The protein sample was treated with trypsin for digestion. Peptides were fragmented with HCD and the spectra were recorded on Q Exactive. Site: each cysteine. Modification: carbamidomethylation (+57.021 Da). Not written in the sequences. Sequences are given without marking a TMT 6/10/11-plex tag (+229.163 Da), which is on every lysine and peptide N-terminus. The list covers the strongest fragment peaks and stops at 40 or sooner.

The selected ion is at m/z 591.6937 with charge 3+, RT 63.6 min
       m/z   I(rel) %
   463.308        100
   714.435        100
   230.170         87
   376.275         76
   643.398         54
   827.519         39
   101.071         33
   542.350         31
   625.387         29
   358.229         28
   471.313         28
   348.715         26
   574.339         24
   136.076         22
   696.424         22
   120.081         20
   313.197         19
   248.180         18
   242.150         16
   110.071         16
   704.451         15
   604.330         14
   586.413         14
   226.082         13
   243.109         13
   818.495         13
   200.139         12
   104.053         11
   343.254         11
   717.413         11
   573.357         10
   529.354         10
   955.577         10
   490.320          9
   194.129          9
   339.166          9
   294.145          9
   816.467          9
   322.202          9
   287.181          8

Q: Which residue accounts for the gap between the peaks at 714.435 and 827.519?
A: The two peaks differ by 113.084; this matches leucine or isoleucine (L/I), residue mass 113.084.

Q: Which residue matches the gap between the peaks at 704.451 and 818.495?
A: Observed difference: 114.044. Matching residue: asparagine (N). Residue mass: 114.043.

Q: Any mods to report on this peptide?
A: No modifications to list.

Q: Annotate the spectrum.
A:
101.071	imm(Q)
230.170	cleaved tag
242.150	LQ internal
243.109	QN internal
287.181	y3-H2O 2+
358.229	b1
376.275	y1
463.308	y2
471.313	b2
542.350	b3
573.357	y3-H2O
574.339	y3-NH3
625.387	b4-H2O
643.398	b4
696.424	b5-H2O
704.451	y4
714.435	b5
818.495	y5
827.519	b6
955.577	b7

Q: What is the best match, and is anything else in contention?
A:
#1 QIATALQNLQSK, 99%

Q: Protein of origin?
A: Vinculin (VCL, A0A669ED67), residues 465 to 476.

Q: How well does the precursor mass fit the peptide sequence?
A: Error in ppm: +1.7 (calculated m/z 591.6927).